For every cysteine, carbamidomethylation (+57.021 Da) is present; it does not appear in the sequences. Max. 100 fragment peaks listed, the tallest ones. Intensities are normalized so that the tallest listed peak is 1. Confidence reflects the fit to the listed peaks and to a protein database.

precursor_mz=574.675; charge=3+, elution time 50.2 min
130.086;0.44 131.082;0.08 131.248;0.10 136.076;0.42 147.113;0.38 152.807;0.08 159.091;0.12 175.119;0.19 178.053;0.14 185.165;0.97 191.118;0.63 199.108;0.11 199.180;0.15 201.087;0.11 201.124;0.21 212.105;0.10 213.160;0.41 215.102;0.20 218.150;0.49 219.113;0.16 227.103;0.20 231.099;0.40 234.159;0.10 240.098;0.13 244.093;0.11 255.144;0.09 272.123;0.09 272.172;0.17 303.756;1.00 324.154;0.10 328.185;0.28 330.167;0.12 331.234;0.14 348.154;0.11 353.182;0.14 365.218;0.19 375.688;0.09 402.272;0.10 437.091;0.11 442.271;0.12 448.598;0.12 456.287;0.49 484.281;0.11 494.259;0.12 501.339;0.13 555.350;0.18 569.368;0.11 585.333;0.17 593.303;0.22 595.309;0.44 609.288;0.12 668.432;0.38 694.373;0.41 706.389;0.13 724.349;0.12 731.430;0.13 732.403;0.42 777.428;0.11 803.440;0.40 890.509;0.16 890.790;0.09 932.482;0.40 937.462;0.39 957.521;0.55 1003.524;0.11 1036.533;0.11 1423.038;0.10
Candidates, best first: {"VKDVLLPPETEVALAK": "99%"}
Formula: C79H136N18O24 | Explained intensity: 24% | Cleavages seen: 10 of 15 | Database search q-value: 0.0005 | Source protein: Microtubule-associated protein (MAP4, A0A3Q2LJQ0) | Observed mass: 1721.003 Da | Residues the ladder does not order: V1-V4, P8-E9, T10-E11
Assigned peaks:
- y1-17, 130.086
- y1, 147.113
- y2-17, 201.124
- y2, 218.150
- internal PPE, 324.154
- internal DVL, 328.185
- internal TEV, 330.167
- y3, 331.234
- y4, 402.272
- b4, 442.271
- y5, 501.339
- b5, 555.350
- b6, 668.432
- y7, 731.430
- y9, 957.521

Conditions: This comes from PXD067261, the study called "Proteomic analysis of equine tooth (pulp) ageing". Organism of origin: Equus caballus. Recorded for this sample: material: dental pulp of cheek tooth; extract: guanidine hydrochloride extract. The digest was prepared with trypsin. The mass spectrometer was Q Exactive HF.